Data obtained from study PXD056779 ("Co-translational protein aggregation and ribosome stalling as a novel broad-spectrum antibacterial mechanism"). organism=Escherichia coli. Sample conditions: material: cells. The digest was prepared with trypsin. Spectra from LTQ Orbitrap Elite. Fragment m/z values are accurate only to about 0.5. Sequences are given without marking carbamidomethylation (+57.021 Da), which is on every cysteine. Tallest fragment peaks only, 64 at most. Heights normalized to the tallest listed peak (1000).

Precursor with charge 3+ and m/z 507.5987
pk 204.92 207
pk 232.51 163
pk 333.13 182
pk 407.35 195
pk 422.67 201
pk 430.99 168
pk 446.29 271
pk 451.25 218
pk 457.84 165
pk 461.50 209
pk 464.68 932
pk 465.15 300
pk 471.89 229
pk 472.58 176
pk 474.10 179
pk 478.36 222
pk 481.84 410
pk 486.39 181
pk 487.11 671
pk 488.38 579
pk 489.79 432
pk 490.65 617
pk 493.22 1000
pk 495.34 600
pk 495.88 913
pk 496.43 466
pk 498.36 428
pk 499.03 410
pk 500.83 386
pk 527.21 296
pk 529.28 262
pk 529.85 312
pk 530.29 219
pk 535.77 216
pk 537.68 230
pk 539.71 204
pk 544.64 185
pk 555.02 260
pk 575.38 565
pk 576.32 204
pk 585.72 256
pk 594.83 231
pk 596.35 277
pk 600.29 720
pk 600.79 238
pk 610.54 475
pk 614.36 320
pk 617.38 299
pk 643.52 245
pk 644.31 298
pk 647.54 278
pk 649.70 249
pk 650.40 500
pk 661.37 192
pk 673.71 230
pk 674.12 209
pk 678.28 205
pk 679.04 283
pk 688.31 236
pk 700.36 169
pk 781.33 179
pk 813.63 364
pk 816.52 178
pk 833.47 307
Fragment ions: [(333.13, "y3+ +GTR"), (575.38, "y5+ +NQ"), (688.31, "y6+ +L"), (430.99, "y8++ +AT"), (204.92, "b2+ +FG"), (446.29, "b5+ +VAA"), (661.37, "b8+ +GSA"), (833.47, "b10+ +AT"), (474.10, "b11++ +L"), (594.83, "b13++ +NQ"), (674.12, "b15++ +GT"), (614.36, "b14-H2O++"), (576.32, "y5+ isotope")]
Proposed sequence: FGVAAGSAATLNQGTR, fairly confident, 90%
PTMs: none
Elemental formula: C64H105N21O22
Matched intensity: 16%
Backbone bonds with an ion: 7 of 15
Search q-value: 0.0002
Protein: ATP-dependent 6-phosphofructokinase isozyme 2 (pfkB, P06999)
Protein positions: 278-293
Taxon: Escherichia coli